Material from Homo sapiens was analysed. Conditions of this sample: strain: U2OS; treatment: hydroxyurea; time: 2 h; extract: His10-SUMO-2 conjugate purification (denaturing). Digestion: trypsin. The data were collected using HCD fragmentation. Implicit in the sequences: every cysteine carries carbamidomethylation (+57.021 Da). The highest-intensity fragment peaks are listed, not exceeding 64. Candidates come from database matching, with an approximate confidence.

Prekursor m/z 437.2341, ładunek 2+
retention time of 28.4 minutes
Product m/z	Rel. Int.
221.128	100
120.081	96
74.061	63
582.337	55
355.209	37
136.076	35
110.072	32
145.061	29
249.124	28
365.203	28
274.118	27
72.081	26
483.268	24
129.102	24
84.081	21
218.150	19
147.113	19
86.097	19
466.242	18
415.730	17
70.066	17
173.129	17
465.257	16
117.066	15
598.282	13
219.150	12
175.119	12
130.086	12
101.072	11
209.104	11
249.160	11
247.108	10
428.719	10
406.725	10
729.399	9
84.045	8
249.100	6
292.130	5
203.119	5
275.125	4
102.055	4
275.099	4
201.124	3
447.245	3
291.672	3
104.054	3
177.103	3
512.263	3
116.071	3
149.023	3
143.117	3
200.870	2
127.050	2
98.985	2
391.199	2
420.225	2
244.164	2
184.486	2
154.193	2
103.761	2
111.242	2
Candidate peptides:
  [Carbamyl]-TFVQHAK: 99%
PTMs: carbamylation on the N-terminus
Elemental formula: C39H60N12O11
Precursor mass error: +3.7 ppm
Intensity explained: 64%
Bonds covered: 6 of 6
Source protein: Zinc finger protein 644 (ZNF644, Q9H582)
Residues whose order the peaks leave open: none
Ion assignments: y_1 147.11, y_2 218.15, y_3 355.21, y_4 483.27, y_5 582.34, y_5++ 291.67, y_6 729.40, y_6++ 365.20, b_1 145.06, b_2 292.13, b_3 391.20, y_1-H2O 129.10, y_1-NH3 130.09, y_2-NH3 201.12, y_4-H2O 465.26, y_4-NH3 466.24, b_2-H2O 274.12, a_1 117.07, precursor-NH3++ 428.72, internal HA 209.10, internal FVQH 512.26, V immonium 72.08, T immonium 74.06, Q-NH3 immonium 84.05, K-NH3 immonium 84.08, Q immonium 101.07, H immonium 110.07, F immonium 120.08